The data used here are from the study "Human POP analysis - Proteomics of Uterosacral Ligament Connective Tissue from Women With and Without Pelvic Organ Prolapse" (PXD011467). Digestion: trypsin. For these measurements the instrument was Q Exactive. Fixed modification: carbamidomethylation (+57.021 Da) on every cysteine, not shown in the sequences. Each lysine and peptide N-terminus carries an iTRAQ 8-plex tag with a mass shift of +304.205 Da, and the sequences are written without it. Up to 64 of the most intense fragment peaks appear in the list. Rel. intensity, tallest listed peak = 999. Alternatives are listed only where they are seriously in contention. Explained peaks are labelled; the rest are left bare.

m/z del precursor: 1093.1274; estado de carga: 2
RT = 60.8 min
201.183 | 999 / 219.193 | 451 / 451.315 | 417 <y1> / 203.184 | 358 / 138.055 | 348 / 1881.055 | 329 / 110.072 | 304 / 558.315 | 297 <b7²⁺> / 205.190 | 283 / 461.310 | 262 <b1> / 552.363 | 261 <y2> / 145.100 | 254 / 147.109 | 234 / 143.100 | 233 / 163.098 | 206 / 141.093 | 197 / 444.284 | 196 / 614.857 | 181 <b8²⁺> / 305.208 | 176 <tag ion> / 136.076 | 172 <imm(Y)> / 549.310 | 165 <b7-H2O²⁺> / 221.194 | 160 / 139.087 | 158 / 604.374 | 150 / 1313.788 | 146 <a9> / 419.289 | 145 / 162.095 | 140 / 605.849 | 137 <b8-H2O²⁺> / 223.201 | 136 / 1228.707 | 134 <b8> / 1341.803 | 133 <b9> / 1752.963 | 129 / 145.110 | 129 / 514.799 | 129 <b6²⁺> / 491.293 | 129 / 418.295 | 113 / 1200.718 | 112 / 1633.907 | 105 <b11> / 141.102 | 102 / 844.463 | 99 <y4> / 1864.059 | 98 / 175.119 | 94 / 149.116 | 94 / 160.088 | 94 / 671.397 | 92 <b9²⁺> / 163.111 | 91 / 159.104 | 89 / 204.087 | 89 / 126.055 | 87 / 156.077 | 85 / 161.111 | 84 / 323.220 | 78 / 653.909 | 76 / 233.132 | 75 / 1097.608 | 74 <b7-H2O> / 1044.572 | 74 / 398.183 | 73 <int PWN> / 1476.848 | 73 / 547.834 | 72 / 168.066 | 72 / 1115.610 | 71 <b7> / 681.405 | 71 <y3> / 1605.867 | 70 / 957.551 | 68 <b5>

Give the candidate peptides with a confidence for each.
{"RPWNVASLIYETK": "99%"}